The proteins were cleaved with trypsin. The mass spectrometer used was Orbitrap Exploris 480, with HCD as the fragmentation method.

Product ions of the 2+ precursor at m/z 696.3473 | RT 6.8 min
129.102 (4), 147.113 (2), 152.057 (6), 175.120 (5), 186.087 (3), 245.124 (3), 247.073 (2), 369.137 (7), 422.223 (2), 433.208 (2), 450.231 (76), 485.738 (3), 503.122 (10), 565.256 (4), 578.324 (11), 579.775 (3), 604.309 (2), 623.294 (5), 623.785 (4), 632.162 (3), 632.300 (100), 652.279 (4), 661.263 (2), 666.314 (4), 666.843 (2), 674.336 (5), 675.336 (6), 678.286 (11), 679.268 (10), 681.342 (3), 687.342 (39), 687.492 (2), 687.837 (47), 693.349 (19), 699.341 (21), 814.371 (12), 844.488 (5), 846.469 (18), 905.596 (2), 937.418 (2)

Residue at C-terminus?
Lysine [K].

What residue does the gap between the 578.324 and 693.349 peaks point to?
The gap comes to 115.025. The residue that fits is aspartate (D), residue mass 115.027.

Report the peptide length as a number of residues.
Number of residues: 12.

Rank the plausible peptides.
ANIREDDRTSSK
Certainty: high

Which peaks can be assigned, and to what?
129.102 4 y1-18
147.113 2 y1
152.057 6 n/a
175.120 5 n/a
186.087 3 b2
245.124 3 n/a
247.073 2 n/a
369.137 7 n/a
422.223 2 y4
433.208 2 n/a
450.231 76 n/a
485.738 3 b8^2+
503.122 10 n/a
565.256 4 n/a
578.324 11 y5
579.775 3 b10^2+
604.309 2 n/a
623.294 5 b11^2+
623.785 4 n/a
632.162 3 n/a
632.300 100 n/a
652.279 4 n/a
661.263 2 n/a
666.314 4 n/a
666.843 2 n/a
674.336 5 n/a
675.336 6 y6-18
678.286 11 n/a
679.268 10 n/a
681.342 3 n/a
687.342 39 precursor-18^2+
687.492 2 n/a
687.837 47 precursor-17^2+
693.349 19 y6
699.341 21 b6
814.371 12 b7
844.488 5 n/a
846.469 18 n/a
905.596 2 n/a
937.418 2 y8

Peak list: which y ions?
y1, y4, y5, y6 and y8.

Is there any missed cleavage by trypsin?
2; cleavage was missed after R4 and R8.